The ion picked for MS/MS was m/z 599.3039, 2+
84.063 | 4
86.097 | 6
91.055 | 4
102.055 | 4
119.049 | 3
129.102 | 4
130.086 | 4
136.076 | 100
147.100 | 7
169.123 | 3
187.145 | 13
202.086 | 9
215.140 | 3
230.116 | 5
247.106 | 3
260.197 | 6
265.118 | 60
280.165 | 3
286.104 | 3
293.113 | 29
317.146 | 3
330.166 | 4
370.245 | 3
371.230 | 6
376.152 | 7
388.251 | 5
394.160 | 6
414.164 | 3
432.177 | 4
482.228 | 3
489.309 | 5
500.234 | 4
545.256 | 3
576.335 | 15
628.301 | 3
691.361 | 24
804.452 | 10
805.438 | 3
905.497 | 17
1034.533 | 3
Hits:
1. YETLDSTQIK, probability 99%
Modified residues: none
Formula: C52H84N12O20
Calculated mass: 1196.5925 Da
Backbone bonds with an ion: 8 of 9
Organism: Streptococcus pneumoniae
Stretches of unproven order: I9-K10
Peaks accounted for: 86.097 = immonium L/I | 102.055 = immonium E | 129.102 = y1-H2O | 130.086 = y1-NH3 | 136.076 = immonium Y | 187.145 = TL-CO internal | 215.140 = TL internal | 230.116 = TQ internal | 260.197 = y2 | 265.118 = a2 | 293.113 = b2 | 317.146 = STQ internal | 330.166 = TLD internal | 370.245 = y3-H2O | 371.230 = y3-NH3 | 376.152 = b3-H2O | 388.251 = y3 | 394.160 = b3 | 489.309 = y4 | 576.335 = y5 | 691.361 = y6 | 804.452 = y7 | 905.497 = y8 | 1034.533 = y9

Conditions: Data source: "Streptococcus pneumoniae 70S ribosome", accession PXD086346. Sample from Streptococcus pneumoniae TIGR4. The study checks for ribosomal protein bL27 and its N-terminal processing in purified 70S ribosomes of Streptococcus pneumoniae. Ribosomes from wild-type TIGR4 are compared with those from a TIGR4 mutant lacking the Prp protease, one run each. The sample: strain: TIGR4; material: purified 70S ribosome; genotype: wild type; extract: in-gel trypsin digest, three gel slices. The peptides result from digestion with trypsin. The instrument in this experiment was Q Exactive HF.